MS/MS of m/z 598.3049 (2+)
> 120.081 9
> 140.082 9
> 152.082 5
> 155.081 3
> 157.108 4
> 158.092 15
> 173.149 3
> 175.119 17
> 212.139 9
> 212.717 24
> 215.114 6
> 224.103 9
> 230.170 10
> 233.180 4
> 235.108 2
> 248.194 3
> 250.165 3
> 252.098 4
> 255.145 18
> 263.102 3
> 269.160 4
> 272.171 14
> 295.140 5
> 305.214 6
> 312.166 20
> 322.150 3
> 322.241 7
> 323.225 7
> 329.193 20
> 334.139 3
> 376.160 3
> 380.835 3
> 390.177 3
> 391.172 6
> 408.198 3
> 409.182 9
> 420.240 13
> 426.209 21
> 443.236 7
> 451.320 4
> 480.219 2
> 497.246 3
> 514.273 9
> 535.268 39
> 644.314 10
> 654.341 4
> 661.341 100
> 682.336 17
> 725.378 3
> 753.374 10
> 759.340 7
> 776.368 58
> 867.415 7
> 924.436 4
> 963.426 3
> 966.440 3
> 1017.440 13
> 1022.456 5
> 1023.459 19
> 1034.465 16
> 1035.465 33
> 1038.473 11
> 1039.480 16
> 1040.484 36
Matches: {"[TMTpro]-DDFANGPR": "almost certain, 99%"}
Formula: C45[13C]7H79N13[15N]2O17; Precursor mass error: -0.1 ppm; Explained intensity: 60%; Bonds covered: 7 of 7; Precursor neutral mass: 1194.595 Da; Order taken from the database: none
Annotated peaks: 175.119 -> y1; 272.171 -> y2; 329.193 -> y3; 443.236 -> y4; 514.273 -> y5; 661.341 -> y6; 776.368 -> y7; 420.240 -> b1; 535.268 -> b2; 682.336 -> b3; 753.374 -> b4; 867.415 -> b5; 924.436 -> b6; 157.108 -> y1-H2O; 158.092 -> y1-NH3; 255.145 -> y2-NH3; 312.166 -> y3-NH3; 426.209 -> y4-NH3; 497.246 -> y5-NH3; 644.314 -> y6-NH3; 759.340 -> y7-NH3; 654.341 -> a3; 725.378 -> a4; 155.081 -> internal GP; 235.108 -> internal DF-CO; 263.102 -> internal DF; 334.139 -> internal DFA; 390.177 -> internal FANG; 120.081 -> F immonium; 305.214 -> tag ion

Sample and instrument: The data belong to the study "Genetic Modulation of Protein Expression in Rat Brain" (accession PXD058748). The analysed material came from Rattus norvegicus. Sample details: material: whole brain. enzyme=trypsin. Tandem mass spectra were obtained on Orbitrap Fusion by means of HCD fragmentation.